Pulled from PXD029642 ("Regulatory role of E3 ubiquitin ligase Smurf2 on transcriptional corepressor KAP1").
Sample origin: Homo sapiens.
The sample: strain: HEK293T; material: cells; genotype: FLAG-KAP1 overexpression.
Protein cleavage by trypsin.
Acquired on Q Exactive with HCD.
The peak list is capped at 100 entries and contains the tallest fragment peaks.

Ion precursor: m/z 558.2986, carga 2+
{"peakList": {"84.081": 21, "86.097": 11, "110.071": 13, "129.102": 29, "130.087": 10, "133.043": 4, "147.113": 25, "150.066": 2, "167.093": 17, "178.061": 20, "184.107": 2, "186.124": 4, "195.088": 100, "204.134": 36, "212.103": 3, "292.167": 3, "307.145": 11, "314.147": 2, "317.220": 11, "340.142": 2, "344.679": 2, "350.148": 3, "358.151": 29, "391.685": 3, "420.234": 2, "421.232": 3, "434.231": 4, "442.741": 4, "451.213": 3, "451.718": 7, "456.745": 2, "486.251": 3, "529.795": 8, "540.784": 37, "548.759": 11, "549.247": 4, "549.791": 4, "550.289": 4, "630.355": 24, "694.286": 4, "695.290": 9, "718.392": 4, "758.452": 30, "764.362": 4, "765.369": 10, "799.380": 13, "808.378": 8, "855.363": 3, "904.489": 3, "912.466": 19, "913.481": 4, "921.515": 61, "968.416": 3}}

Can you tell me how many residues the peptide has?
Length: 10 residues.

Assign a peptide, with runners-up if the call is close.
GHYKGQQIGK (0.99)

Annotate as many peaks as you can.
imm K-NH3 = 84.08; imm L/I = 86.10; imm H = 110.07; y1-H2O = 129.10; y1-NH3 = 130.09; y1 = 147.11; a2 = 167.09; y2-H2O = 186.12; b2 = 195.09; y2 = 204.13; internal YK = 292.17; internal GQQ = 314.15; y3 = 317.22; b3-H2O = 340.14; b3 = 358.15; b7-NH3++ = 391.69; b8++ = 456.75; b4 = 486.25; y9++ = 529.80; precursor-NH3++ = 549.79; precursor-NH3++ M+1 = 550.29; y6 = 630.36; y7 = 758.45; b7 = 799.38; y8-NH3 = 904.49; b8 = 912.47; y8 = 921.52

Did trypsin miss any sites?
1 altogether: after K4.

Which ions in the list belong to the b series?
b2, b3, b4, b7 and b8.